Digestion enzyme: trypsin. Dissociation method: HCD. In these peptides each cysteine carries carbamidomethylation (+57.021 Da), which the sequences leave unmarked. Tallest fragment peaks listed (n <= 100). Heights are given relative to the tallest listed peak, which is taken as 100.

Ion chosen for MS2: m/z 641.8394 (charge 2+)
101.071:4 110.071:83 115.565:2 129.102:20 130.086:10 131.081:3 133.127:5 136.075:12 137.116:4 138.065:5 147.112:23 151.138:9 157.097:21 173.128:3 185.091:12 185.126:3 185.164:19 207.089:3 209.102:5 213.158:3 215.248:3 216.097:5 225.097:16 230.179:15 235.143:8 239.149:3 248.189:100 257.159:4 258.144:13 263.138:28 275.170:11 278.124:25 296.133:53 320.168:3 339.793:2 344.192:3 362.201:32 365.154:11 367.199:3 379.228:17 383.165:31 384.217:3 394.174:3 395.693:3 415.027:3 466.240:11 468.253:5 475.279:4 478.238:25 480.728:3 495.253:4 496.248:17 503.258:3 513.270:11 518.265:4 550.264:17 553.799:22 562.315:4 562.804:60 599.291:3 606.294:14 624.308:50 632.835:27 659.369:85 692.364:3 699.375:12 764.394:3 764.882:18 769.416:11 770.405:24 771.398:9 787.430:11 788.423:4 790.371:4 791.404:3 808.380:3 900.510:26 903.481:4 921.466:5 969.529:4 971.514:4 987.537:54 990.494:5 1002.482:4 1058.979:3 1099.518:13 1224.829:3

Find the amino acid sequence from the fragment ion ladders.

Precursor m/z 641.8394 at 2+ works out to 1281.664 Da neutral mass.

y ladder as read from the C-terminus, with water plus a proton (19.018) as the base:
y1 147.112: +128.094 = K
y2 275.170: +128.058 = Q
y3 362.201: +87.031 = S
y4 475.279: +113.078 = L/I
y5 562.315: +87.036 = S
y6 659.369: +97.054 = P
y7 787.430: +128.061 = Q
y8 900.510: +113.080 = L/I
y9 987.537: +87.027 = S
Step from the last y ion to MH+: 295.13 = residues left unassigned

From a start of one proton (1.007), the b ions read from the N-terminal end:
b? 296.133: +295.126 = residues left unassigned
b? 383.165: +87.032 = S
b? 496.248: +113.083 = L/I
b? 624.308: +128.060 = Q
b? 808.380: +184.072 = a gap that may be P + S (this step gives no order)
b? 921.466: +113.086 = L/I
Delta mass, final b ion to full peptide (MH+ minus water): 343.19 = residues left unassigned

Result: [295.126 Da]SLQPSLSQK, incomplete where a mass is shown. Leu and Ile weigh the same, so both are written L.

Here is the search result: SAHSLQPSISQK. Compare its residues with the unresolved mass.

- SAH: calculated 295.128, observed 295.126
The peptide's calculated mass is 1281.668 Da.

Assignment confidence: 0.99
Ion assignments: y6 = 659.369, imm(H) = 110.071, y10^2 = 562.804, y9 = 987.537, b3 = 296.133, b6 = 624.308, y3 = 362.201, b4 = 383.165, precursor-H2O^2 = 632.835, y8 = 900.510, b5-H2O = 478.238, b3-H2O = 278.124, y7-NH3 = 770.405, y1 = 147.112, y10-H2O^2 = 553.799, int PS-CO = 157.097, y1-H2O = 129.102, b5 = 496.248, int HS = 225.097, b6-H2O = 606.294, y2-NH3 = 258.144, int PS = 185.091, int HSLQ = 466.240, b4-H2O = 365.154, y2 = 275.170, y7 = 787.430, y7-H2O = 769.416, y1-NH3 = 130.086, b9 = 921.466, int SQ = 216.097, b10-H2O = 990.494, int AH = 209.102, a5 = 468.253, y5 = 562.315, y9-H2O = 969.529, b8-H2O = 790.371, y4 = 475.279, y2-H2O = 257.159, imm(Q) = 101.071, b8 = 808.380, b8-H2O^2 = 395.693, a2 = 131.081, y3-H2O = 344.192